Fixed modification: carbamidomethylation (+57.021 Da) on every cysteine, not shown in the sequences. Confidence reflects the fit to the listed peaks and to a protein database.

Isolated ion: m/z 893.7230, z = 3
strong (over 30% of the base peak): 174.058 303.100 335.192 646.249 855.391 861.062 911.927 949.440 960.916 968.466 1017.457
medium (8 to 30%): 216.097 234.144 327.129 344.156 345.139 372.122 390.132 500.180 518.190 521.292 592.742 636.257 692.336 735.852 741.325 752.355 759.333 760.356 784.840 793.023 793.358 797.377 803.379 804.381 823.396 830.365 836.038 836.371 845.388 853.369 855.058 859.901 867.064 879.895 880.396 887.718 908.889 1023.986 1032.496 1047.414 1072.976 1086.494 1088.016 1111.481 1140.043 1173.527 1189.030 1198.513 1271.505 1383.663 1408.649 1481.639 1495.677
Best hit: (+42.01)-MESQQLSQHSPISHGS(+79.97)ACASVTSK
Confidence: very high, 99%
Alternative assignments: none found
Mods: acetylation on the N-terminus and phosphorylation on S16 | Molecular formula: C105H172N33O43PS2 | Mass error: +0.2 ppm | Intensity explained: 88% | Backbone bonds with an ion: 18 of 23 | Neutral mass: 2678.147 Da | Residues whose order the peaks leave open: S7-Q8, P11-I12, C18-A19, S20-V21, S23-K24
Peaks accounted for: 174.058 is b1 | 216.097 is int SQ | 234.144 is y2 | 303.100 is b2 | 327.129 is int ESQ-H2O | 335.192 is y3 | 344.156 is int SQQ | 345.139 is int ESQ | 372.122 is b3-H2O | 390.132 is b3 | 500.180 is b4-H2O | 518.190 is b4 | 521.292 is y5 | 592.742 is y11²⁺ | 636.257 is y12²⁺ | 646.249 is b5 | 692.336 is y14-H3PO4²⁺ | 735.852 is y15-H3PO4²⁺ | 741.325 is y14²⁺ | 752.355 is y7 | 759.333 is b6 | 784.840 is y15²⁺ | 793.023 is y22³⁺ | 793.358 is y22³⁺+i | 804.381 is y16-H3PO4²⁺ | 823.396 is y8 | 836.038 is y23³⁺ | 836.371 is b15-H2O²⁺ | 845.388 is b15²⁺ | 853.369 is y16²⁺ | 861.062 is precursor-H3PO4³⁺ | 879.895 is b16-H3PO4²⁺ | 880.396 is b16-H3PO4²⁺+i | 887.718 is precursor-H2O³⁺ | 908.889 is y17-NH3²⁺ | 911.927 is y18-H3PO4²⁺ | 949.440 is y10-H3PO4 | 960.916 is y18²⁺ | 968.466 is y19-H3PO4²⁺ | 1017.457 is y19²⁺ | 1032.496 is y20-H3PO4²⁺ | 1047.414 is y10 | 1072.976 is y20-NH3²⁺ | 1086.494 is y11-H3PO4 | 1111.481 is b9 | 1140.043 is y22-H3PO4²⁺ | 1173.527 is y12-H3PO4 | 1189.030 is y22²⁺ | 1198.513 is b10 | 1271.505 is y12 | 1383.663 is y14-H3PO4 | 1408.649 is b12 | 1481.639 is y14 | 1495.677 is b13

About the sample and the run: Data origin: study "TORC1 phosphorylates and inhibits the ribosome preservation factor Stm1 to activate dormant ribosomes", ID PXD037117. Species in the dataset: Saccharomyces cerevisiae and Homo sapiens. Recorded for this sample: extract: phosphopeptides (Fe(III)-IMAC enrichment). Spectra from Orbitrap Fusion Lumos.